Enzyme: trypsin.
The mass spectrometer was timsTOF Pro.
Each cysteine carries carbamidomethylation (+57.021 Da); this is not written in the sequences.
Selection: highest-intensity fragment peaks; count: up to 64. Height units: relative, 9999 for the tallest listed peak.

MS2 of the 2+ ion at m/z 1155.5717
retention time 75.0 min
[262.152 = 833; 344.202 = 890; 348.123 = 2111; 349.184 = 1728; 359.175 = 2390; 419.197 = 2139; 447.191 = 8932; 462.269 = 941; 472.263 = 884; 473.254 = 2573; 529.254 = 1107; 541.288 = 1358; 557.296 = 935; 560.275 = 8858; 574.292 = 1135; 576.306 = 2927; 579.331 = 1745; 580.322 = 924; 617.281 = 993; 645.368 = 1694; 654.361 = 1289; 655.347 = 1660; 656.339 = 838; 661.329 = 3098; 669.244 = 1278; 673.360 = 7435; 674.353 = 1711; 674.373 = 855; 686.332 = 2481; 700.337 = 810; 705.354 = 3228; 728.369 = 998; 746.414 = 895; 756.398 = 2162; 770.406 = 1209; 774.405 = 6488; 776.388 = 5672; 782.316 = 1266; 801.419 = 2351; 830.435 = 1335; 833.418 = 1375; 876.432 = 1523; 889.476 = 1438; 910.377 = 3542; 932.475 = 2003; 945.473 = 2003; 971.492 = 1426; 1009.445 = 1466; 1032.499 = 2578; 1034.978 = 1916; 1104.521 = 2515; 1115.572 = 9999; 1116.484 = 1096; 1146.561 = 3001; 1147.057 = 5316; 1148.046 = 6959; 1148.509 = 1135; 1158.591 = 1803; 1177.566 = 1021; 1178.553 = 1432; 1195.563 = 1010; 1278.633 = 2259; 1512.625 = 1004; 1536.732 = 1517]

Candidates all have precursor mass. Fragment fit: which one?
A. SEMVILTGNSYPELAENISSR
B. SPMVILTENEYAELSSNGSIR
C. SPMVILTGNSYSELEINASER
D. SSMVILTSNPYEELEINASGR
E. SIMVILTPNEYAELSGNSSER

A, which is SEMVILTGNSYPELAENISSR.

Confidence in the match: 99%
Ion assignments:
y_2	262.152
y_3	349.184
y_4	462.269
y_5	576.306
y_6	705.354
y_7	776.388
y_8	889.476
y_10	1115.572
y_11	1278.633
y_14	1536.732
y_17++	932.475
b_3	348.123
b_4	447.191
b_5	560.275
b_6	673.360
b_7	774.405
b_9	945.473
b_10	1032.499
b_11	1195.563
b_6-H2O	655.347
b_7-H2O	756.398
b_11-H2O	1177.566
b_11-NH3	1178.553
a_4	419.197
a_6	645.368
a_7	746.414
prec-H2O++	1146.561
prec-NH3++	1147.057
internal MVI	344.202